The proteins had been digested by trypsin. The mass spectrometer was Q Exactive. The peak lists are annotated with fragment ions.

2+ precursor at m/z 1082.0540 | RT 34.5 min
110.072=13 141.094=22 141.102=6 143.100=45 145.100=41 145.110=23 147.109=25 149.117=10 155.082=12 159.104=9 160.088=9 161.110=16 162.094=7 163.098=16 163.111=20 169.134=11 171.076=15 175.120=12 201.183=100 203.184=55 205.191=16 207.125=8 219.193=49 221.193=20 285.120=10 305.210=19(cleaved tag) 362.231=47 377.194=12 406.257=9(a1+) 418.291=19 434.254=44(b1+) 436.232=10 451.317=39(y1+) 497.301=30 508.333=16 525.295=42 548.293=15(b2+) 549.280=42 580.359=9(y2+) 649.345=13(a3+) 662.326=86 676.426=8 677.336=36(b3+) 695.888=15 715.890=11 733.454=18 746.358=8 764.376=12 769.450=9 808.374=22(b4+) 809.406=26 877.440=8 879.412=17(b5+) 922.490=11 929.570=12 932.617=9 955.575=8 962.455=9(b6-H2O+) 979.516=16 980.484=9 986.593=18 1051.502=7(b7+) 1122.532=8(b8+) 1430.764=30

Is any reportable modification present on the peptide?
Yes, this peptide carries an iTRAQ 8-plex tag on the N-terminus and an iTRAQ 8-plex tag on K15.

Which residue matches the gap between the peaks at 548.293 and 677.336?
Here the gap is 129.043, a match for glutamate (E) with its residue mass of 129.043.

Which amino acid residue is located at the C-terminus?
K, that is, lysine.

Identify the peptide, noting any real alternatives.
[+304.2054]-ENEMATAASSSSLEK[+304.2054]
Probability: 99%

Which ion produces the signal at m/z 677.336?
The peak at m/z 677.336 comes from b3+, that is, the first 3 residues (ENE), charge 1+.

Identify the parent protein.
Actin, alpha skeletal muscle (ACTA1, P68133), residues 226 to 240; it is shared, with other genes numbering 3.